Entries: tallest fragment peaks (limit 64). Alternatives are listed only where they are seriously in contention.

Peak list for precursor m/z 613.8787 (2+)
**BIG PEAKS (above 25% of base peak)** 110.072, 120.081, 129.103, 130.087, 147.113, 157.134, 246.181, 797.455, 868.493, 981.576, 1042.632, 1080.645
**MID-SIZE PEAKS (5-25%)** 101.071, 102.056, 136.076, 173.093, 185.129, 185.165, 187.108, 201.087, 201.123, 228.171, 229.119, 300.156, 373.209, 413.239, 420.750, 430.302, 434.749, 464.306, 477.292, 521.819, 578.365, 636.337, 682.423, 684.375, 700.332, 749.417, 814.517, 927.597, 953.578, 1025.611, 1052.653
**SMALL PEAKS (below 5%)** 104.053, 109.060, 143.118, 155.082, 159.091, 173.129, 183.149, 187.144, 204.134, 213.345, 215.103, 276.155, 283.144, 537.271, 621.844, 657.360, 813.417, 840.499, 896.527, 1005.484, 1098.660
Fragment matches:
b9	981.576
y1	147.113
y1-H2O	129.103
a2	157.134
b10	1080.645
y1-NH3	130.087
b8	868.493
y2	246.181
y9	1042.632
b7	797.455
b2	185.129
a9	953.578
b3	300.156
a10	1052.653
y8^2	464.306
int. ID-CO	201.123
y4	430.302
b8^2	434.749
b4	413.239
int. ID	229.119
y9-NH3	1025.611
y2-H2O	228.171
y10^2	578.365
y9^2	521.819
y7	814.517
y8	927.597
b6	682.423
a8	840.499
Leading candidate: AIDLLRDAIVK (0.99)
Modifications: none | Molecular formula: C55H99N15O16 | Monoisotopic mass: 1225.7394 Da | Precursor error: +2.8 ppm | Bond coverage: 9 of 10 | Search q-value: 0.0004 | Species: Mus musculus | Neutral mass: 1225.743 Da | Specificity: one end was not made by the enzyme | Order not shown by the fragments: L5-R6

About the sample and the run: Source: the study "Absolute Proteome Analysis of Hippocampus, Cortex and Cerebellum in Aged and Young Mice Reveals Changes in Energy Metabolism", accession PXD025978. In terms of species, the sample is from Mus musculus. Conditions of this sample: strain: C57BL/10J; extract: SDS lysate, MED FASP LysC and trypsin digest. For digestion, trypsin was used. The measurements used Q Exactive HF as the mass spectrometer and HCD for fragmentation.